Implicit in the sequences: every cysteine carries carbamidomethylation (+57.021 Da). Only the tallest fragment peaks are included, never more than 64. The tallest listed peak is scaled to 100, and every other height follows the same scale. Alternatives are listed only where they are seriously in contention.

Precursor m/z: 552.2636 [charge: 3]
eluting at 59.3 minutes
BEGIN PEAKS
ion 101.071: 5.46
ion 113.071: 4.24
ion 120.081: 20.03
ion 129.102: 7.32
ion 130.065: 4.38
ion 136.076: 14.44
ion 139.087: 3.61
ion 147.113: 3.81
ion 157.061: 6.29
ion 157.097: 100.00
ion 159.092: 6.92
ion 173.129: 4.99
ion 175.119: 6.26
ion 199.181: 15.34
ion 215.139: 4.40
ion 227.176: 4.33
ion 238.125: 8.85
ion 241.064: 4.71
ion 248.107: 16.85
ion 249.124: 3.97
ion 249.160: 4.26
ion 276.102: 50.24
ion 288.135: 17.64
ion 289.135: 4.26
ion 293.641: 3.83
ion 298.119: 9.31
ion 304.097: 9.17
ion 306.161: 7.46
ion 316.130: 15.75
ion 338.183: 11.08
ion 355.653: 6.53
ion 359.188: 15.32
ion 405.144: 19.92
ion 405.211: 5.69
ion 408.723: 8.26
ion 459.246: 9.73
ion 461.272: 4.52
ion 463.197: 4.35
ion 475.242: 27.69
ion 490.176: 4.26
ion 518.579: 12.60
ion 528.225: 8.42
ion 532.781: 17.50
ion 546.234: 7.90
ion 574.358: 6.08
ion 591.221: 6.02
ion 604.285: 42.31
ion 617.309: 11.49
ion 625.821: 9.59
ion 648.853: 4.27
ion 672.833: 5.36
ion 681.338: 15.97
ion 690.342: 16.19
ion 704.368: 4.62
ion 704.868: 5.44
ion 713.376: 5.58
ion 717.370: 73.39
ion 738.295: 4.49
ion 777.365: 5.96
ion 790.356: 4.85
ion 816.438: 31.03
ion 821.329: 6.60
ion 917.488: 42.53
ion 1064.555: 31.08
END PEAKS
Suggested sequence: [+43.0058]-TMEWFTVLEHYR
Chance of being right: 99%
Elemental formula: C76H107N19O21S
Explained intensity: 67%
Backbone bonds with an ion: 10 of 11
Protein: Myosin-binding protein C, cardiac-type (MYBPC3, Q14896)
Protein's organism: Homo sapiens
Marked peaks: 120.081: imm F, 136.076: imm Y, 159.092: imm W, 175.119: y1, 238.125: y3^2, 248.107: a2, 249.124: FT internal, 276.102: b2, 288.135: EW-CO internal, 293.641: y4-H2O^2, 298.119: EW-H2O internal, 316.130: EW internal, 338.183: y2, 359.188: y5^2, 405.144: b3, 408.723: y6^2, 459.246: y7^2, 463.197: EWF internal, 475.242: y3, 532.781: y8^2, 591.221: b4, 604.285: y4, 617.309: y9-NH3^2, 625.821: y9^2, 681.338: y10-H2O^2, 690.342: y10^2, 717.370: y5, 738.295: b5, 816.438: y6, 821.329: b6-H2O, 917.488: y7, 1064.555: y8

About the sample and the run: Origin (species): Homo sapiens. Sample details: clinical group: histologically normal; time: adult; material: heart; extract: SDS-PAGE gel protein fractionation; method: gel fractionation, LTQ Orbitrap Velos; fraction: 06. Cleavage enzyme: trypsin. MS/MS fragmentation: HCD.